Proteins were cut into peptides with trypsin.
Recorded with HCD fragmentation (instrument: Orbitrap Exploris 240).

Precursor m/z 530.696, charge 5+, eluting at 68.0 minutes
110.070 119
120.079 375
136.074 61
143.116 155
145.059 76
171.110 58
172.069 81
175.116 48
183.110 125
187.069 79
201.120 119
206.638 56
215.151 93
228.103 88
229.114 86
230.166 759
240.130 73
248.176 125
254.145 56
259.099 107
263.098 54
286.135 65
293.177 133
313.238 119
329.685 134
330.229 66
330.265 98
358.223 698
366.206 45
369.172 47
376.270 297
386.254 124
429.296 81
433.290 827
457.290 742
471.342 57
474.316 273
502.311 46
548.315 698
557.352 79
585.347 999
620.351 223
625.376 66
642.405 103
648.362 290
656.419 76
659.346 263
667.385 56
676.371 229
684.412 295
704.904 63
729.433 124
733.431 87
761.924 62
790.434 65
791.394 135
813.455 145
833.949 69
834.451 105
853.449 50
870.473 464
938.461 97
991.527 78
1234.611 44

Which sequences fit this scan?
{"[+229.1629]-QVQVEGLSGNIK[+229.1629]FDQN[+0.9840]GK[+229.1629]": "firm, 99%"}

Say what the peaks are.
120.079 (imm F), 143.116 (int(GL-CO)), 145.059 (int(SG)), 171.110 (int(GL)), 172.069 (int(GN)), 183.110 (int(LS-H2O)), 187.069 (int(EG)), 201.120 (int(LS)), 229.114 (int(VE)), 230.166 (tag ion), 259.099 (int(SGN)), 263.098 (int(FD)), 286.135 (int(VEG)), 330.229 (a1), 358.223 (b1), 376.270 (y1), 429.296 (a2), 433.290 (y2), 457.290 (b2), 471.342 (int(IK[+229.1629])), 548.315 (y3), 557.352 (a3), 585.347 (b3), 620.351 (int(K[+229.1629]FD)), 642.405 (int(GNIK[+229.1629])), 648.362 (y7 2+), 656.419 (a4), 659.346 (y4-NH3), 667.385 (b4-NH3), 676.371 (y4), 684.412 (b4), 704.904 (y8 2+), 733.431 (int(IK[+229.1629]FD)), 761.924 (y9 2+), 790.434 (y10 2+), 791.394 (y5), 813.455 (b5), 833.949 (y11 2+), 834.451 (y11 2+ isotope), 853.449 (b6-NH3), 870.473 (b6), 938.461 (y6)

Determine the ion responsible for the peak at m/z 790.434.
Assignment for m/z 790.434: y10 2+, i.e. the last 10 residues (GNIKFDQNGK), charge 2+.

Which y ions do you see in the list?
y1, y2, y3, y4, y5, y6, y7, y8, y9, y10 and y11.

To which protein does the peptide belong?
Glutamate receptor 2 (Gria2, P23819), residues 350 to 367.